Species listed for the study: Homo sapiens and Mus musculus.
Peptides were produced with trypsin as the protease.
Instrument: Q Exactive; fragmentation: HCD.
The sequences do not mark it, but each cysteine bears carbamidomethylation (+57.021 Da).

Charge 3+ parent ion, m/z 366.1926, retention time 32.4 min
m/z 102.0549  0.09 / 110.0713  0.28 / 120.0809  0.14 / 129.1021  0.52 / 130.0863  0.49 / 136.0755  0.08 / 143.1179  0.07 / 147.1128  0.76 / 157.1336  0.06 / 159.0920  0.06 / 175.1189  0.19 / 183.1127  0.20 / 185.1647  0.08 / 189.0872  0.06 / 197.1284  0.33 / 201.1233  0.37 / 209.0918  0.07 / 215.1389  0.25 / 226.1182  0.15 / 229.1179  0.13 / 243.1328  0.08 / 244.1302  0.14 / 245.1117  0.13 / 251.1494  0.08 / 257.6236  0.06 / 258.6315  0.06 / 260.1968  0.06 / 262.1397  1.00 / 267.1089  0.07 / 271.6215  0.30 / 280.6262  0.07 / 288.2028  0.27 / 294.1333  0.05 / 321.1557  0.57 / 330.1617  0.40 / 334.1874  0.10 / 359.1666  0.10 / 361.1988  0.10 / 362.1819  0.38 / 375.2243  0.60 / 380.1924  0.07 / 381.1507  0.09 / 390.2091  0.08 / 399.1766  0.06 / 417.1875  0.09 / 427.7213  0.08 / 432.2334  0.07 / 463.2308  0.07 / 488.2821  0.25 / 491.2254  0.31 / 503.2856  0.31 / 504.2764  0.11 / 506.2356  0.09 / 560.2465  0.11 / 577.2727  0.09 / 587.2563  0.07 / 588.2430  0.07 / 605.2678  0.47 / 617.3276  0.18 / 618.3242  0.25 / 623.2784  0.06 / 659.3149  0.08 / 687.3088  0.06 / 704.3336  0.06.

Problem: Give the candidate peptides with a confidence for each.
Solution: ELHENVLDK
Estimated probability: 0.99

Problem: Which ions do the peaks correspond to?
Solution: a1 (102.05); H immonium (110.07); y1-H2O (129.10); y1-NH3 (130.09); y1 (147.11); int(LD-CO) (201.12); a2 (215.14); int(LD) (229.12); b2 (243.13); y2-H2O (244.13); y2-NH3 (245.11); int(LH) (251.15); y2 (262.14); int(HE) (267.11); b3-H2O (362.18); y3 (375.22); b3 (380.19); int(HEN) (381.15); y7^2 (427.72); b4-H2O (491.23); b5-H2O (605.27); b5 (623.28); b6-H2O (704.33)

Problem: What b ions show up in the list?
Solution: b2, b3 and b5.

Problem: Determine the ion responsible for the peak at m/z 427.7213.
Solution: Ion: y7^2. m/z: 427.7213. Corresponds to the last 7 residues (HENVLDK), charge 2+.

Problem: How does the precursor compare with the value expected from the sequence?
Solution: Computed m/z 366.1926, giving -0.1 ppm error.